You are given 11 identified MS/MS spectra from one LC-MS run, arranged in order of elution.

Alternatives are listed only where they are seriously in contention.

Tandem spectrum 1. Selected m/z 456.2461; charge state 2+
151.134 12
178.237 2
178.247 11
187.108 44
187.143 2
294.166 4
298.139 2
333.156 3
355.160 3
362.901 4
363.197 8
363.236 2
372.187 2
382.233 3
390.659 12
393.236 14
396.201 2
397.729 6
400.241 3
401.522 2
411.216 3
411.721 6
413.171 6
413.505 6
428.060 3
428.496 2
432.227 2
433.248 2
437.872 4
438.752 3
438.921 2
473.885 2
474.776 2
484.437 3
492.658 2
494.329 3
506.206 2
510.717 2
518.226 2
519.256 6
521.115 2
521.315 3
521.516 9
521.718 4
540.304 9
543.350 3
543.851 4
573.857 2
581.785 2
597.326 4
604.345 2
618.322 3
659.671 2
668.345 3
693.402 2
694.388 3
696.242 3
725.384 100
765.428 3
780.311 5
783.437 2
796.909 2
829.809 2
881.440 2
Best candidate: RHVFGQPA, 99%
Annotation: y2 +PA = 187.108 | y4 +GQ = 372.187 | y5 +F = 519.256 | y6 +V = 618.322 | b2 +RH = 294.166 | b3 +V = 393.236 | b4 +F = 540.304 | b5 +G = 597.326 | b6 +Q = 725.384 | b6++ = 363.197 | b7++ +P = 411.721 | y3-NH3 = 298.139 | y4-NH3 = 355.160 | int FGQ = 333.156 | int VFGQ = 432.227

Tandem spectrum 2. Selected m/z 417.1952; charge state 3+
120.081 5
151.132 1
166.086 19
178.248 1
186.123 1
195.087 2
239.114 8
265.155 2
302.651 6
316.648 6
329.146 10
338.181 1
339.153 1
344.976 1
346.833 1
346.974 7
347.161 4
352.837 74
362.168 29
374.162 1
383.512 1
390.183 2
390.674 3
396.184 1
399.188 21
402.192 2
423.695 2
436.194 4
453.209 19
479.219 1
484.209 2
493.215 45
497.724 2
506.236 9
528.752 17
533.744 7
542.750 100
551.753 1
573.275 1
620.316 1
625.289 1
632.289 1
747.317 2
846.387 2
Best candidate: THVDSHGHNVF, 99%
Annotation: y1 +F = 166.086 | y2 +V = 265.155 | y5 +GHN = 573.275 | y7++ +SH = 399.188 | y9++ +VD = 506.236 | y10+++ +H = 383.512 | b2 +TH = 239.114 | b3 +V = 338.181 | b4 +D = 453.209 | b6++ +SH = 339.153 | b8++ +GH = 436.194 | b9++ +N = 493.215 | b10++ +V = 542.750 | y3-NH3 = 362.168 | y6-NH3++ = 347.161 | y7-H2O++ = 390.183 | y7-NH3++ = 390.674 | y9-NH3++ = 497.724 | b9-H2O++ = 484.209 | b10-H2O++ = 533.744 | parent++ = 625.289 | int HG = 195.087 | immonium F = 120.081

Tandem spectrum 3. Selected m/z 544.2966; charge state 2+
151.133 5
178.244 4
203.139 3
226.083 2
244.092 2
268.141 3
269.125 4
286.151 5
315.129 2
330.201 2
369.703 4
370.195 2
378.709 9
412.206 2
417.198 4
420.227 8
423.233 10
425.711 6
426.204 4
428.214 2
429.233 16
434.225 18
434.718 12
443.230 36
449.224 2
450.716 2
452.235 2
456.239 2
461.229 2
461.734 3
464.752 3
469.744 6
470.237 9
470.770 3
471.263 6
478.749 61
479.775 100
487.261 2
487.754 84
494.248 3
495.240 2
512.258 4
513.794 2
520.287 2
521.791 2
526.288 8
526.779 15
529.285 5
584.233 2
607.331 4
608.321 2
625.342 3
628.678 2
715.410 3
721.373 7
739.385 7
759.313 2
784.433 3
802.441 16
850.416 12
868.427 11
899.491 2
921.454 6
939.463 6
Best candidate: ERSRLNEAL, 99%
Annotation: y2 +AL = 203.139 | y6 = 715.410 | y7 +S = 802.441 | y8++ +R = 479.775 | b2 +ER = 286.151 | b4 +SR = 529.285 | b6++ +LN = 378.709 | b7++ +E = 443.230 | b8++ +A = 478.749 | y4-H2O = 428.214 | y7-H2O = 784.433 | y8-H2O++ = 470.770 | y8-NH3++ = 471.263 | b2-H2O = 268.141 | b2-NH3 = 269.125 | b4-NH3 = 512.258 | b5-NH3 = 625.342 | b6-NH3 = 739.385 | b6-H2O++ = 369.703 | b6-NH3++ = 370.195 | b7-NH3 = 868.427 | b7-H2O++ = 434.225 | b7-NH3++ = 434.718 | b8-NH3 = 939.463 | b8-H2O++ = 469.744 | b8-NH3++ = 470.237 | int NE-H2O = 226.083 | int NE = 244.092 | int NEA = 315.129

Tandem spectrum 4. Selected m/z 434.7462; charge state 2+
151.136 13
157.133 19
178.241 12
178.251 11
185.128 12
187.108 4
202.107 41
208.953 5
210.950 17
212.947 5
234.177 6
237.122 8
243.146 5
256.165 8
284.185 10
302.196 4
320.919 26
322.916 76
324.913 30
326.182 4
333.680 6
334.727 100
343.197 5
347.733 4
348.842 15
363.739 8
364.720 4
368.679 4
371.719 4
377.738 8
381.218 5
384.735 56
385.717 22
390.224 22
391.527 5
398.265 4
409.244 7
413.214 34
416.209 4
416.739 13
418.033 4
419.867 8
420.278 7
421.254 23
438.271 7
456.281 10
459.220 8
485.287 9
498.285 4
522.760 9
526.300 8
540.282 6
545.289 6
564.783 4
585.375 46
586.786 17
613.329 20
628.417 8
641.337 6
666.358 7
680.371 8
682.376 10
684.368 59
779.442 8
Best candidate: ALASISHVA, 99%
Annotation: y3 +HVA = 326.182 | y4 +S = 413.214 | y5 +I = 526.300 | y6 +S = 613.329 | y7 +A = 684.368 | b2 +AL = 185.128 | b3 +A = 256.165 | b4 +S = 343.197 | b5 +I = 456.281 | b7 +SH = 680.371 | b8 +V = 779.442 | b8++ = 390.224 | y7-H2O = 666.358 | y7-H2O++ = 333.680 | b5-H2O = 438.271 | b8-H2O++ = 381.218 | a2 = 157.133

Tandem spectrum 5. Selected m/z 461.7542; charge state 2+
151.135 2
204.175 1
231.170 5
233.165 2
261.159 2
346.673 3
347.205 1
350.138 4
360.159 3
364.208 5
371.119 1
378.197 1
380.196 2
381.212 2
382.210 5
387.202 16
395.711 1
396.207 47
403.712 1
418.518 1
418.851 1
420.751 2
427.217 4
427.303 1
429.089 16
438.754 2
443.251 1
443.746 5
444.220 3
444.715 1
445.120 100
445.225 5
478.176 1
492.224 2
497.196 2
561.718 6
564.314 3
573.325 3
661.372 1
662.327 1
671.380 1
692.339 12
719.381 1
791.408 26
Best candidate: TRSM(ox)SLVL, 85%
Annotation: y2 +VL = 231.170 | b4 = 492.224 | b6 +SL = 692.339 | b6++ = 346.673 | b7 +V = 791.408 | b7++ = 396.207 | b7-H2O++ = 387.202

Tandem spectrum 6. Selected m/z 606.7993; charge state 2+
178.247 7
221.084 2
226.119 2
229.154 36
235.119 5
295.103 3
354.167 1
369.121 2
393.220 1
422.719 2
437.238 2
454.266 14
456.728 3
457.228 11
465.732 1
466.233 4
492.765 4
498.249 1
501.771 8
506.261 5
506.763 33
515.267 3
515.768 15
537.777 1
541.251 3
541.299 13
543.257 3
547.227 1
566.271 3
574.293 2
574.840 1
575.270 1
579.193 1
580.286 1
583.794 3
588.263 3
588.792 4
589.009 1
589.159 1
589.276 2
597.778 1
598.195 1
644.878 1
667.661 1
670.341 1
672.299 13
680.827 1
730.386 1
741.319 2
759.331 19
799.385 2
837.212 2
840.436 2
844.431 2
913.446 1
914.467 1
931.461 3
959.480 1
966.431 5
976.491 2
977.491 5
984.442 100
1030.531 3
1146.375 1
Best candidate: HLYEESPQPI, 99%
Annotation: y2 +PI = 229.154 | y4 +PQ = 454.266 | y5 +S = 541.299 | y6 +E = 670.341 | y7 +E = 799.385 | b4 = 543.257 | b5 +E = 672.299 | b6 +S = 759.331 | b8 +PQ = 984.442 | b9++ +P = 541.251 | y4-NH3 = 437.238 | b6-H2O = 741.319 | b8-H2O = 966.431 | int PQ = 226.119

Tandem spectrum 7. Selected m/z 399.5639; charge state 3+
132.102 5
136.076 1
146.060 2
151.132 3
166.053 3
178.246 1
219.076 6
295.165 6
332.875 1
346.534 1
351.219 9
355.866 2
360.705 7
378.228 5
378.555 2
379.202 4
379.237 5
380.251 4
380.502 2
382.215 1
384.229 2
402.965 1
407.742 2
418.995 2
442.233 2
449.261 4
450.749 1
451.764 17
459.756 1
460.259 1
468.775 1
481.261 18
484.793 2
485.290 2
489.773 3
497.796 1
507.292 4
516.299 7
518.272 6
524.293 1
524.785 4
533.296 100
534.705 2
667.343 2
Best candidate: TRQKQLFYL, 90%
Annotation: y1 +L = 132.102 | y2 +Y = 295.165 | y3 +F = 442.233 | b6++ = 378.228 | b7++ +F = 451.764 | b8++ +Y = 533.296 | b8-H2O++ = 524.293 | b8-NH3++ = 524.785 | immonium Y = 136.076

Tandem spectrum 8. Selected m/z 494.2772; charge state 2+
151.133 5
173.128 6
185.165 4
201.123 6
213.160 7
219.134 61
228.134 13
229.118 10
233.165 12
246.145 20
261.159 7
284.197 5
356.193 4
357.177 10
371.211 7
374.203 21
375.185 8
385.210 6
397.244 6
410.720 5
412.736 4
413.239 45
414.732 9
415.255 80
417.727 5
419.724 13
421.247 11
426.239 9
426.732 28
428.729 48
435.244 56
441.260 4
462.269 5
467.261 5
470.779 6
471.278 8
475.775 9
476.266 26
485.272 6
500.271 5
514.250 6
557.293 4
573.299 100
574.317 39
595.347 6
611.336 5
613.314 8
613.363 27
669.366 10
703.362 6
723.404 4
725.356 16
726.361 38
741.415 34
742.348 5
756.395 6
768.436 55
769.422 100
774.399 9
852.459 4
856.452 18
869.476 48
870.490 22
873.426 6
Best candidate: TRDSLPVSL, 90%
Annotation: y2 +SL = 219.134 | y4 +PV = 415.255 | b5 = 573.299 | b7 +PV = 769.422 | b7++ = 385.210 | b8 +S = 856.452 | b8++ = 428.729 | y2-H2O = 201.123 | y4-H2O = 397.244 | y8-NH3 = 869.476 | y8-NH3++ = 435.244 | b8-H2O++ = 419.724 | parent-H2O++ = 485.272
Another precursor seems to contribute: IVAESLQQV [z=2] - b2 = 213.160 | y2 = 246.145 | b3 = 284.197 | y3 = 374.203 | b4 = 413.239 | b5 = 500.271 | y5 = 574.317 | y6 = 703.362 | b7 = 741.415 | y7 = 774.399

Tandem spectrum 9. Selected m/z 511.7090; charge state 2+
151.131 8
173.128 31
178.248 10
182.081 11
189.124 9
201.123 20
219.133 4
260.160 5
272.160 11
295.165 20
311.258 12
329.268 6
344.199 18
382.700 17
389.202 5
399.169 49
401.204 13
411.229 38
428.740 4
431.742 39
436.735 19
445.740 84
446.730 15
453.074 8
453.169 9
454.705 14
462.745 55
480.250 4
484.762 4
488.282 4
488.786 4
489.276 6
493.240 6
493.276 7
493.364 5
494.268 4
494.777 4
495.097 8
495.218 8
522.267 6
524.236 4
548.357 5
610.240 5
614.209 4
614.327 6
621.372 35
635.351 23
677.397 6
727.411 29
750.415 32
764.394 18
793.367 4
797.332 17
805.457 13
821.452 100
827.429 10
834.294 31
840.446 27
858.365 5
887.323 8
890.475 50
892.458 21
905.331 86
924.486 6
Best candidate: YGYDDGYAV, 90%
Annotation: y2 +AV = 189.124 | y5 +DGY = 524.236 | b5 = 614.209 | b7 +GY = 834.294 | b8 +A = 905.331 | b8-H2O = 887.323
Another precursor seems to contribute: SLAEGRLYL [z=2] - b2 = 201.123 | b3 = 272.160 | y2 = 295.165 | b4 = 401.204 | b6 = 614.327 | y5 = 621.372 | b7 = 727.411 | y6 = 750.415 | y7 = 821.452 | b8 = 890.475

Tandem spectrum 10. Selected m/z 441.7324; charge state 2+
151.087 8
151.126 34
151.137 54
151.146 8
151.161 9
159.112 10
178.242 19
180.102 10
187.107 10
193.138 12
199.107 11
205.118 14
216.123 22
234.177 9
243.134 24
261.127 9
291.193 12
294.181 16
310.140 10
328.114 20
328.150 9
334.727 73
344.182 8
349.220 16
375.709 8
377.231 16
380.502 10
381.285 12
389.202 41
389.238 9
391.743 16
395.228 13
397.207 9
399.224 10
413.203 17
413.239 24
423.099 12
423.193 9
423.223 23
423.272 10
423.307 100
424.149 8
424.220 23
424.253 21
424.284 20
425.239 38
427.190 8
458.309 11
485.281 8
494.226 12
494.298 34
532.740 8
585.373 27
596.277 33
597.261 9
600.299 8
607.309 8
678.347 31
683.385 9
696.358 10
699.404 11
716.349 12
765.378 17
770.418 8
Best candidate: SVYGSLASV, 90%
Annotation: y2 +SV = 205.118 | y4 +LA = 389.238 | y7 +YGS = 696.358 | b2 +SV = 187.107 | b5 +YGS = 494.226 | b6 +L = 607.309 | b7 +A = 678.347 | b8 +S = 765.378 | a2 = 159.112

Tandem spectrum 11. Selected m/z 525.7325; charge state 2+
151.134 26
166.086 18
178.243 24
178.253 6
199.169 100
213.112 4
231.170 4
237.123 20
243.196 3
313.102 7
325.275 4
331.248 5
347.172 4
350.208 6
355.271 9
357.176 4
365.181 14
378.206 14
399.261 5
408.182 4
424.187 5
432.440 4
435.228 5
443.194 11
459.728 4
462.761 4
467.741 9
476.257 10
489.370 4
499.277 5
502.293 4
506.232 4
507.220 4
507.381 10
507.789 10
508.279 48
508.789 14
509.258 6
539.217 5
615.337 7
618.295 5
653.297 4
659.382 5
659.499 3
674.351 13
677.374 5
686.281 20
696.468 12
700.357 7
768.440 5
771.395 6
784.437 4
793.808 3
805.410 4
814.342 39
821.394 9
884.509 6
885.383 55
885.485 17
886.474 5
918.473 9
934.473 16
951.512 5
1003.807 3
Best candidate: FFEDFQAF, 99%
Annotation: y1 +F = 166.086 | y2 +A = 237.123 | y3 +Q = 365.181 | b3 +FFE = 424.187 | b4 +D = 539.217 | b5 +F = 686.281 | b6 +Q = 814.342 | b7 +A = 885.383 | y3-H2O = 347.172
Another precursor seems to contribute: ALLTFMEQV [z=2] - b4 = 399.261 | y5 = 653.297 | b6 = 677.374 | b8 = 934.473

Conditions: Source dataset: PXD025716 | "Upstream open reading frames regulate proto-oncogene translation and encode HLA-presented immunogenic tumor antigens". The sample comes from Homo sapiens. Digestion protocol: none (no protease). How were the ions fragmented? By CID.